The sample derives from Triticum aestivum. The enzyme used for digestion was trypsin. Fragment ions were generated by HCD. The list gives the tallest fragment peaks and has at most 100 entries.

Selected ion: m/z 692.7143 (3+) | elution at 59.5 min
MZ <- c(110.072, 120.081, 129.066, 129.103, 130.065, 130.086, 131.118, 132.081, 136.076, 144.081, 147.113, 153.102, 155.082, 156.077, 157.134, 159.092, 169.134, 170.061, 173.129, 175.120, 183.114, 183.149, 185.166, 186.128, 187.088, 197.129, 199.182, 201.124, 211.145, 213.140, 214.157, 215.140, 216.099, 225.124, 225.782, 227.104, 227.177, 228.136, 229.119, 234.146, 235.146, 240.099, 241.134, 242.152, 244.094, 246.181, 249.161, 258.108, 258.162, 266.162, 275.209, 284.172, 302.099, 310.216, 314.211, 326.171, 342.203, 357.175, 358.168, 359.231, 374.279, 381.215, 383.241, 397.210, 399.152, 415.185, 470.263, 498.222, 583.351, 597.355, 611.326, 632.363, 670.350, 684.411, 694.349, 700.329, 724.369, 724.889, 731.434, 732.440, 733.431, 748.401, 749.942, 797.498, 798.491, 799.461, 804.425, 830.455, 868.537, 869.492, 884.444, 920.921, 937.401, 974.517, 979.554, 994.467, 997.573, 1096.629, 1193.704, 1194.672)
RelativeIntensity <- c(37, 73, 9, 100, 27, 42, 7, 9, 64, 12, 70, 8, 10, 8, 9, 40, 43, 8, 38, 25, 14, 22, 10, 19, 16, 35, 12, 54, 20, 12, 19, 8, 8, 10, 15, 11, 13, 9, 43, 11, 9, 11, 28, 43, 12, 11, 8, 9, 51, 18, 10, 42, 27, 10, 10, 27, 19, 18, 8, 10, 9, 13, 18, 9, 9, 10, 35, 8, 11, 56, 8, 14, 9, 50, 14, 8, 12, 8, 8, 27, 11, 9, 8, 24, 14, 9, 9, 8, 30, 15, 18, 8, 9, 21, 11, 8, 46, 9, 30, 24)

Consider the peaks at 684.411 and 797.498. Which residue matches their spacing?
Taking the difference yields 113.087, in agreement with leucine or isoleucine (L/I), residue mass 113.084.

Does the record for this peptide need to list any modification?
Negative.

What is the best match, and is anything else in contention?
{"LDIQINGEPVEALSTIVHK": 0.99}

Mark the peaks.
[(110.072, "H immonium"), (129.103, "y1-H2O"), (130.086, "y1-NH3"), (147.113, "y1"), (201.124, "a2"), (229.119, "b2"), (266.162, "y2-H2O"), (284.172, "y2"), (314.211, "a3"), (326.171, "int. EPV"), (342.203, "b3"), (383.241, "y3"), (397.210, "int. PVEA"), (470.263, "b4"), (583.351, "b5"), (597.355, "y11++"), (684.411, "y6"), (797.498, "y7"), (868.537, "y8"), (979.554, "y9-H2O"), (997.573, "y9"), (1096.629, "y10"), (1193.704, "y11")]